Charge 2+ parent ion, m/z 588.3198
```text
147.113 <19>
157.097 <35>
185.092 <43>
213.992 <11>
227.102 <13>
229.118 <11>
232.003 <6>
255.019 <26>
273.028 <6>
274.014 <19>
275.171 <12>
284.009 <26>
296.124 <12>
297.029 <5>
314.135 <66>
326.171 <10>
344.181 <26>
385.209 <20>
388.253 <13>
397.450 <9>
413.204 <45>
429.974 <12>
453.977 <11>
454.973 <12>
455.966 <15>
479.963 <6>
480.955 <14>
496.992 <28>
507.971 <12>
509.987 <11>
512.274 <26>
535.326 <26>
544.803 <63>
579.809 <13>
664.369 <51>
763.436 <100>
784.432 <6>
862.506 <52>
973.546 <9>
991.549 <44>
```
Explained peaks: y6 at 763.436 | b3 at 314.135 | y9^2 at 544.803 | y7 at 862.506 | y5 at 664.369 | b4 at 413.204 | y8 at 991.549 | b2 at 185.092 | a2 at 157.097 | y4 at 535.326 | b5 at 512.274 | a4 at 385.209 | y1 at 147.113 | int PE at 227.102 | y3 at 388.253 | parent-17^2 at 579.809 | b3-18 at 296.124 | y2 at 275.171 | int EV at 229.118 | int PEV at 326.171 | y8-18 at 973.546
Likeliest peptide: SPEVVQ(deam)FLQK
Est. probability: 0.99
Modified residues: deamidation on Q6
Formula: C54H86N12O17
Calculated mass: 1174.6234 Da
Precursor error: +1.4 ppm
Matched intensity: 72%
Backbone bonds with an ion: 9 of 9
Protein match: Regulatory factor X-associated protein (RFXAP, O00287)
Residues: 241-250
Organism: Homo sapiens
Observed mass: 1174.625 Da
Stretches of unproven order: none

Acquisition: Sample species: Homo sapiens. Proteolysis was carried out with trypsin. Note that fragmentation was by HCD.